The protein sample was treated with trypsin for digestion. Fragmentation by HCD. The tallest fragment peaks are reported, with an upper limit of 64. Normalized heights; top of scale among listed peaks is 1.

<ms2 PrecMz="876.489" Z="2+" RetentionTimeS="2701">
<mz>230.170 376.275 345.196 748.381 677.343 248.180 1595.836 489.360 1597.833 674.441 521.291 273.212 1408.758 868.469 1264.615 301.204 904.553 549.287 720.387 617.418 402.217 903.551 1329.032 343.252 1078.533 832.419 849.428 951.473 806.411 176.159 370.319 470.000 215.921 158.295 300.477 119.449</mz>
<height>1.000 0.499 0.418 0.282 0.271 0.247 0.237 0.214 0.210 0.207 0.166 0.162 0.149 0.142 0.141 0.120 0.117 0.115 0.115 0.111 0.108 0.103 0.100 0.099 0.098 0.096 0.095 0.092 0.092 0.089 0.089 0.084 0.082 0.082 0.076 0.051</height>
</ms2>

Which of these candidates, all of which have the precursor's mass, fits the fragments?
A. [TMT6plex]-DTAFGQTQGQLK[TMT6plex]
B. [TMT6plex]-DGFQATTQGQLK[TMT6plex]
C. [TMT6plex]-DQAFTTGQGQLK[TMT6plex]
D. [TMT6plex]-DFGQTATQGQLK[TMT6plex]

B: [TMT6plex]-DGFQATTQGQLK[TMT6plex].

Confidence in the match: confident, 99%
What each peak is: 230.170 = tag ion, 345.196 = b1, 376.275 = y1, 402.217 = b2, 489.360 = y2, 521.291 = a3, 549.287 = b3, 617.418 = y3, 674.441 = y4, 677.343 = b4, 720.387 = a5, 748.381 = b5, 849.428 = b6, 903.551 = y6, 904.553 = y6 iso1, 1078.533 = b8